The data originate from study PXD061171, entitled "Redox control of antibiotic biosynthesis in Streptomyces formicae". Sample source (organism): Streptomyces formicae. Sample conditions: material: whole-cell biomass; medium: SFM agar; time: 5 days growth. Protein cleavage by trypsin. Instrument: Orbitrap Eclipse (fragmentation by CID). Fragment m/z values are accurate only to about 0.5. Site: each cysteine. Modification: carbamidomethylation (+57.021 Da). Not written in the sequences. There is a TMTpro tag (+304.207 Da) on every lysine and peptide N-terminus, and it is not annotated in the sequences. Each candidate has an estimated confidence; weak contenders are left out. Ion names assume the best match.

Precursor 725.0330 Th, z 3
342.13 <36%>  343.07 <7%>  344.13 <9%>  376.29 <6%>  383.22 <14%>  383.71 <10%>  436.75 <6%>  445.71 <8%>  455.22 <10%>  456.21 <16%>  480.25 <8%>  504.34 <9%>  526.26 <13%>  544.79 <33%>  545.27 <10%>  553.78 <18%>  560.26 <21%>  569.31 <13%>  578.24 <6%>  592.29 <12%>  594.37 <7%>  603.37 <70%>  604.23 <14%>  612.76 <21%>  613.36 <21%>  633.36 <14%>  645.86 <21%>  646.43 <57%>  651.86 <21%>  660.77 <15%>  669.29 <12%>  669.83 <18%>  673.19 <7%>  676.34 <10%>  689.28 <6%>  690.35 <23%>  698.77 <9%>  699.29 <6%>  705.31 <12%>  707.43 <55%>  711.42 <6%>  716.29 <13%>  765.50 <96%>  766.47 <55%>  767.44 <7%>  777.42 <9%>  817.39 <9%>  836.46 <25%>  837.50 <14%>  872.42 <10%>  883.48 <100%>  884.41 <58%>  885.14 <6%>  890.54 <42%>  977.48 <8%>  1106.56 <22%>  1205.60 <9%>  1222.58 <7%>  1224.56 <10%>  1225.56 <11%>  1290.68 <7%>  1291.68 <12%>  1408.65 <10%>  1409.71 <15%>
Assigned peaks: 456.21: y4, 569.31: y5, 765.50: y7, 383.22: y7^2, 836.46: y8, 1290.68: y12, 645.86: y12^2, 592.29: b3, 883.48: b5, 1224.56: b8, 612.76: b8^2, 669.29: b9^2, 1408.65: b10, 705.31: b10^2, 766.47: y7 isotope, 837.50: y8 isotope, 884.41: b5 isotope
Potential peptides: {"GDDQYPEDLAPVISHGR": "strong"}
Mods: only the fixed ones
Chemical formula: C88[13C]7H146N24[15N]2O32
Share of listed intensity explained: 40%
Bond coverage: 7 of 16
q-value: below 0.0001
Protein's organism: Streptomyces formicae
Order not fixed by the main ion series: G1-D3, Q4-Y5, P6-D8, P11-V12, S14-R17